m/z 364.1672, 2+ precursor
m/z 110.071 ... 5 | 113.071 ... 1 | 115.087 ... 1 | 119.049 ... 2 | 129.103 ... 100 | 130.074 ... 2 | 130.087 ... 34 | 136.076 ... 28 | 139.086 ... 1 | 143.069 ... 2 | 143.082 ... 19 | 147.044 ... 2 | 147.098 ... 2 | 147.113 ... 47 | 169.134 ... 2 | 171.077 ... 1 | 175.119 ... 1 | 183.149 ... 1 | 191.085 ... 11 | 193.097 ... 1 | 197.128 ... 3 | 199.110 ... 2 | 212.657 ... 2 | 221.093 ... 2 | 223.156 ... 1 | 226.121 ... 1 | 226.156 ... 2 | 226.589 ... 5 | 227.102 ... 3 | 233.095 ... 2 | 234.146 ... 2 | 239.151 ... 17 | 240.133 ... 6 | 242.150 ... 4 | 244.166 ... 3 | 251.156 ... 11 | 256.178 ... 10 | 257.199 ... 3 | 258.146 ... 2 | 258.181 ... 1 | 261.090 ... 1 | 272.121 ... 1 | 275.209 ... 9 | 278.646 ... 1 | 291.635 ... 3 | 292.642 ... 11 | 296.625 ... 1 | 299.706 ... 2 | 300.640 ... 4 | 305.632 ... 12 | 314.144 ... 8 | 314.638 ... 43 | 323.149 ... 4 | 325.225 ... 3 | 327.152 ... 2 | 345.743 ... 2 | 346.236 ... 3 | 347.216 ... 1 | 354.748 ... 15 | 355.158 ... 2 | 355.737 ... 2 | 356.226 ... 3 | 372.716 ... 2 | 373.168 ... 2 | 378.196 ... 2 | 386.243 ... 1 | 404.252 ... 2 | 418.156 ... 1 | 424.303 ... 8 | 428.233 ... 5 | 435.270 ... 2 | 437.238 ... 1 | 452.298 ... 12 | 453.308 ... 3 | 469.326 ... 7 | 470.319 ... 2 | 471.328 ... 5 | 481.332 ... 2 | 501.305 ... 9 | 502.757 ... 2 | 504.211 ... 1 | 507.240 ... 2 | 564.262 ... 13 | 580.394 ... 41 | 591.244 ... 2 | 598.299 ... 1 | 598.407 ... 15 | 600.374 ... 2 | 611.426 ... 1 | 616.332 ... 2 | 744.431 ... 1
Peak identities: 147.113 = y1 +K; 234.146 = y2 +S; 378.196 = y4 +SG; 507.240 = y5 +E; 564.262 = y6 +G; 221.093 = b2 +YG; 129.103 = y1-H2O; 130.087 = y1-NH3; 193.097 = a2; 355.158 = prec-H2O++; 136.076 = imm Y
Peptide: YGESGSK [95%]
PTMs: none
Elemental formula: C30H46N8O13
Precursor error: +1.9 ppm
Bonds covered: 5 of 6
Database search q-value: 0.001
Protein: ATP synthase subunit delta, chloroplastic (ATPD, Q9SSS9)
Protein's organism: Arabidopsis thaliana
Neutral mass: 726.320 Da
Order not fixed by the main ion series: S4-G5

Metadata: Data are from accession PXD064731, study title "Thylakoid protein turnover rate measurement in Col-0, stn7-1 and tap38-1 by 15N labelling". Organism(s): Arabidopsis thaliana. Conditions of this sample: strain: Col-0; genotype: wild type; treatment: 15N metabolic labelling. Proteolytic enzyme: trypsin. Mass spectrometer Orbitrap Exploris 240, fragmentation HCD.